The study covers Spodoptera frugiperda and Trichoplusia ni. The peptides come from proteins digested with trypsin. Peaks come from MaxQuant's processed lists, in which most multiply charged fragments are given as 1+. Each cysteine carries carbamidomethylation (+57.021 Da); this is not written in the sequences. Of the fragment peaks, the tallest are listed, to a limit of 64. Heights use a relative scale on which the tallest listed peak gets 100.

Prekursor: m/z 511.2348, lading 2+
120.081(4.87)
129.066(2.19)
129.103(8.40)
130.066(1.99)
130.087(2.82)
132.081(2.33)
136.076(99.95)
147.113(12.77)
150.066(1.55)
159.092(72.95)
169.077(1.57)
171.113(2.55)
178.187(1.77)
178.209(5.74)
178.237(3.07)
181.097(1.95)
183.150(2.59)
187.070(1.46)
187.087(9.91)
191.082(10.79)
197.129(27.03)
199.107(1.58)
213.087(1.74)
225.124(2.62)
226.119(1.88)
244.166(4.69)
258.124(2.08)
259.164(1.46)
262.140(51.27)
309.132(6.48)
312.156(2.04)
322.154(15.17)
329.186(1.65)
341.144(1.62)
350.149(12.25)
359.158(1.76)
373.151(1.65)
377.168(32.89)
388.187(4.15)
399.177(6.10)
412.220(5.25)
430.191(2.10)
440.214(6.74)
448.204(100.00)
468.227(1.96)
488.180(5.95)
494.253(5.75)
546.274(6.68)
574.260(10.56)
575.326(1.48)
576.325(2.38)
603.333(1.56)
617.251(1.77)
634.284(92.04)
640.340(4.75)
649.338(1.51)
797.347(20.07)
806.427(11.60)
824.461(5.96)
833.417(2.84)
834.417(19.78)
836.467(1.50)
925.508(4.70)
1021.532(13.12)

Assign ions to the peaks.
147.113 y(1)+
262.140 y(2)+
377.168 y(3)+
448.204 y(4)+
634.284 y(5)+
797.347 y(6)+
399.177 y(6)++
225.124 b(2)+
388.187 b(3)+
129.103 y(1)-H2O+
130.087 y(1)-NH3+
359.158 y(3)-H2O+
430.191 y(4)-H2O+
617.251 y(5)-NH3+
309.132 y(5)-NH3++
197.129 a(2)+
187.070 int AD
258.124 int WA
322.154 int YW-CO
350.149 int YW
373.151 int WAD
488.180 int WADD
136.076 Y immonium
159.092 W immonium

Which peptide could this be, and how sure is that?
* [Gln->pyro-Glu]-QIYWADDK (confidence 99%)

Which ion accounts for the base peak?
That's y(4)+ at m/z 448.204, in other words the last 4 residues (ADDK), charge 1+.

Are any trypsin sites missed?
Zero.